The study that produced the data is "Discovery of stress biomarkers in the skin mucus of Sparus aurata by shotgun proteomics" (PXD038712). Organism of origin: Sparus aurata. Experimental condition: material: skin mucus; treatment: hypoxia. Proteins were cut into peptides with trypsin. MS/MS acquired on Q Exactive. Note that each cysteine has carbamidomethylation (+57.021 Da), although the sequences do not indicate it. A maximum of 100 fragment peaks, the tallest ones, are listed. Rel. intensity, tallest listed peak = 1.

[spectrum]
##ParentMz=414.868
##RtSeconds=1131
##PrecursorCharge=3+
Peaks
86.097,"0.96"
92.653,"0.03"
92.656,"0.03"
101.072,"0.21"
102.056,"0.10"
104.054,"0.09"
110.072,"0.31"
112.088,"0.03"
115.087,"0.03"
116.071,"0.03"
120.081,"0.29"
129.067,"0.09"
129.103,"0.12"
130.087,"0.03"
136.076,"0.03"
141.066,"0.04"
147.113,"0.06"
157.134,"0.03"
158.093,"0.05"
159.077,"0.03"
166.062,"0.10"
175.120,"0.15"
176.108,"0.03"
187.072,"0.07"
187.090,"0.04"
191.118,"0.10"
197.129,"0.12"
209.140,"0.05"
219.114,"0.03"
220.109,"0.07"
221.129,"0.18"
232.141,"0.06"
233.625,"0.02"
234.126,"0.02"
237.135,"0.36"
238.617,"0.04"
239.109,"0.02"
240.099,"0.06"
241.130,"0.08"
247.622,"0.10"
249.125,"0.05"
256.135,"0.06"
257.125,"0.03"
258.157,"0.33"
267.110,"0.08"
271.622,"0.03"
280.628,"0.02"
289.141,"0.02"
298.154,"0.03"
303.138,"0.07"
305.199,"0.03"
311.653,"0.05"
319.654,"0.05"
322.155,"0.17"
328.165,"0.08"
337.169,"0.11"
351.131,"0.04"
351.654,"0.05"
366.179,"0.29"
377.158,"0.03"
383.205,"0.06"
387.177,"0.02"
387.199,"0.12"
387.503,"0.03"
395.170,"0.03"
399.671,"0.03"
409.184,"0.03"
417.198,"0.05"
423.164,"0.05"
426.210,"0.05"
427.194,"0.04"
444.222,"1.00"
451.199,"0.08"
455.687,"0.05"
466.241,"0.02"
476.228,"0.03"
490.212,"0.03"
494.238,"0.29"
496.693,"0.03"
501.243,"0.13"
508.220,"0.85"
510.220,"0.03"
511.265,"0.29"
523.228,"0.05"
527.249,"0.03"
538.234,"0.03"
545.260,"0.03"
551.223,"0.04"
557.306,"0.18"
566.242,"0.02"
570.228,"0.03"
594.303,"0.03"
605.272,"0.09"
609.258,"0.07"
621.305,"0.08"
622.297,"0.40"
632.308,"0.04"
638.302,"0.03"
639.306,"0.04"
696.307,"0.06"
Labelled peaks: [(175.120, "y1 +R"), (322.155, "y2 +M[+15.9949]"), (451.199, "y3 +E"), (508.220, "y4 +G"), (621.305, "y5 +L"), (237.135, "b2 +VH"), (366.179, "b3 +E"), (494.238, "b4 +Q"), (247.622, "b4(2+)"), (622.297, "b5 +Q"), (311.653, "b5(2+)"), (158.093, "y1-NH3"), (258.157, "y2-CH4SO"), (387.199, "y3-CH4SO"), (444.222, "y4-CH4SO"), (490.212, "y4-H2O"), (557.306, "y5-CH4SO"), (476.228, "b4-H2O"), (238.617, "b4-H2O(2+)"), (239.109, "b4-NH3(2+)"), (605.272, "b5-NH3"), (303.138, "b5-NH3(2+)"), (209.140, "a2"), (466.241, "a4"), (594.303, "a5"), (159.077, "internal GE-CO"), (187.072, "internal GE"), (257.125, "internal QQ"), (267.110, "internal HE"), (377.158, "internal HEQ-H2O"), (395.170, "internal HEQ"), (523.228, "internal HEQQ"), (86.097, "Imm-L/I"), (101.072, "Imm-Q"), (102.056, "Imm-E"), (104.054, "Imm-M"), (110.072, "Imm-H"), (112.088, "Imm-R-NH3")]
Sequence: VHEQQLGEM[+15.9949]R
Confidence in the match: very high, 99%
Molecular formula: C50H83N17O18S | Matched intensity: 66% | Backbone bonds with an ion: 8 of 9 | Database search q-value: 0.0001 | Organism: Sparus aurata | Neutral mass: 1241.582 Da